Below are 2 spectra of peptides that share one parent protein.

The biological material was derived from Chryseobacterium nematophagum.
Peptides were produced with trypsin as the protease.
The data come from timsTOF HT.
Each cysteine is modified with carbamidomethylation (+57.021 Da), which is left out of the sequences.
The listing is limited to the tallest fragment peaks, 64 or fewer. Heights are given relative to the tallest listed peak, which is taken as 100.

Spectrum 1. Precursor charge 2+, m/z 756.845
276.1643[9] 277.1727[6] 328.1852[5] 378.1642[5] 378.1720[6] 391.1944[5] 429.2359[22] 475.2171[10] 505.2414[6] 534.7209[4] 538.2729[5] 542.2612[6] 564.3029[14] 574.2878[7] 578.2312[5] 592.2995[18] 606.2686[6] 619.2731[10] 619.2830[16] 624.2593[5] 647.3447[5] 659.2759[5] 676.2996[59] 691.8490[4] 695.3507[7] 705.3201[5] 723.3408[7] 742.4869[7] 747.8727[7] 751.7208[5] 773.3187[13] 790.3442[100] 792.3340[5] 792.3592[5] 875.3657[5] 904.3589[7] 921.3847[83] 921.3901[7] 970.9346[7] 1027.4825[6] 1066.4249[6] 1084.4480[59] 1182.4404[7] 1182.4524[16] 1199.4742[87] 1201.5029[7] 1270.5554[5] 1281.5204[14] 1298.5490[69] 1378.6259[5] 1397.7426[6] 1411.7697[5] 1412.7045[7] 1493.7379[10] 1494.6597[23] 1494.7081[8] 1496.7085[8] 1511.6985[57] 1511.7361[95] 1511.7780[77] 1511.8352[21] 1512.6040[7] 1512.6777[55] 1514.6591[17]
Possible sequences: {"TLVDYMNGNNDTR": "confident"}
Marked peaks:
276.1643[9] [y2] 277.1727[6] [unknown] 328.1852[5] [int(LVD)] 378.1642[5] [int(VDY)] 378.1720[6] [unknown] 391.1944[5] [y3] 429.2359[22] [b4] 475.2171[10] [unknown] 505.2414[6] [y4] 534.7209[4] [unknown] 538.2729[5] [unknown] 542.2612[6] [unknown] 564.3029[14] [a5] 574.2878[7] [b5-H2O] 578.2312[5] [unknown] 592.2995[18] [b5] 606.2686[6] [unknown] 619.2731[10] [unknown] 619.2830[16] [y5] 624.2593[5] [unknown] 647.3447[5] [unknown] 659.2759[5] [y6-NH3] 676.2996[59] [y6] 691.8490[4] [unknown] 695.3507[7] [unknown] 705.3201[5] [unknown] 723.3408[7] [b6] 742.4869[7] [unknown] 747.8727[7] [unknown] 751.7208[5] [unknown] 773.3187[13] [y7-NH3] 790.3442[100] [y7] 792.3340[5] [unknown] 792.3592[5] [unknown] 875.3657[5] [unknown] 904.3589[7] [y8-NH3] 921.3847[83] [y8] 921.3901[7] [unknown] 970.9346[7] [unknown] 1027.4825[6] [unknown] 1066.4249[6] [unknown] 1084.4480[59] [y9] 1182.4404[7] [unknown] 1182.4524[16] [y10-NH3] 1199.4742[87] [y10] 1201.5029[7] [unknown] 1270.5554[5] [unknown] 1281.5204[14] [y11-NH3] 1298.5490[69] [y11] 1378.6259[5] [unknown] 1397.7426[6] [unknown] 1411.7697[5] [unknown] 1412.7045[7] [unknown] 1493.7379[10] [unknown] 1494.6597[23] [unknown] 1494.7081[8] [unknown] 1496.7085[8] [unknown] 1511.6985[57] [unknown] 1511.7361[95] [unknown] 1511.7780[77] [unknown] 1511.8352[21] [unknown] 1512.6040[7] [unknown] 1512.6777[55] [prec] 1514.6591[17] [unknown]

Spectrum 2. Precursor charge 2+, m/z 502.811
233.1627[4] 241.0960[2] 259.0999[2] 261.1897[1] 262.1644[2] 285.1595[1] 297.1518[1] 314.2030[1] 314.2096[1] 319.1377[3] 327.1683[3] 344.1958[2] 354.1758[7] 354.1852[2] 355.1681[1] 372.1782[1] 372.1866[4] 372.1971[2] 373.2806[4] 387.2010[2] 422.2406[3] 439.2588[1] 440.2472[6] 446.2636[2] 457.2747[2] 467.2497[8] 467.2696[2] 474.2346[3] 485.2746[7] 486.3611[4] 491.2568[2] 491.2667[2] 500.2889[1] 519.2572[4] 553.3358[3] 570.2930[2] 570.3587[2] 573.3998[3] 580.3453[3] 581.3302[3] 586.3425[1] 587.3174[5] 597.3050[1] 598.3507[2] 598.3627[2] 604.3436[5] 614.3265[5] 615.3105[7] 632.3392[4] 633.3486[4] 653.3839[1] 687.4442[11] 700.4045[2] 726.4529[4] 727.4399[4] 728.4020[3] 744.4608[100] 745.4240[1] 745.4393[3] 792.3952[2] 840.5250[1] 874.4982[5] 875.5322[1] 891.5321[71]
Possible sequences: {"IFGNSLLLK": "confident"}
Marked peaks:
233.1627[4] [a2] 241.0960[2] [unknown] 259.0999[2] [unknown] 261.1897[1] [unknown] 262.1644[2] [unknown] 285.1595[1] [unknown] 297.1518[1] [unknown] 314.2030[1] [unknown] 314.2096[1] [int(SLL)] 319.1377[3] [int(FGN)] 327.1683[3] [unknown] 344.1958[2] [unknown] 354.1758[7] [unknown] 354.1852[2] [unknown] 355.1681[1] [unknown] 372.1782[1] [unknown] 372.1866[4] [int(GNSL)] 372.1971[2] [unknown] 373.2806[4] [y3] 387.2010[2] [unknown] 422.2406[3] [unknown] 439.2588[1] [unknown] 440.2472[6] [unknown] 446.2636[2] [y8²⁺] 457.2747[2] [unknown] 467.2497[8] [unknown] 467.2696[2] [unknown] 474.2346[3] [unknown] 485.2746[7] [unknown] 486.3611[4] [y4] 491.2568[2] [unknown] 491.2667[2] [unknown] 500.2889[1] [unknown] 519.2572[4] [b5] 553.3358[3] [unknown] 570.2930[2] [unknown] 570.3587[2] [unknown] 573.3998[3] [y5] 580.3453[3] [unknown] 581.3302[3] [unknown] 586.3425[1] [unknown] 587.3174[5] [unknown] 597.3050[1] [unknown] 598.3507[2] [unknown] 598.3627[2] [unknown] 604.3436[5] [a6] 614.3265[5] [b6-H2O] 615.3105[7] [b6-NH3] 632.3392[4] [b6] 633.3486[4] [unknown] 653.3839[1] [unknown] 687.4442[11] [y6] 700.4045[2] [unknown] 726.4529[4] [y7-H2O] 727.4399[4] [y7-NH3] 728.4020[3] [b7-NH3] 744.4608[100] [y7] 745.4240[1] [b7] 745.4393[3] [unknown] 792.3952[2] [unknown] 840.5250[1] [unknown] 874.4982[5] [y8-NH3] 875.5322[1] [unknown] 891.5321[71] [y8]

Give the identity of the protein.
SusD/RagB family nutrient-binding outer membrane lipoprotein (D1632_16905, A0A3M7L8W0).

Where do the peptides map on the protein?
IFGNSLLLK (215-223), TLVDYMNGNNDTR (287-299).

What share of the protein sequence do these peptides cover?
Residue count: 22 covered of 482 total (5%).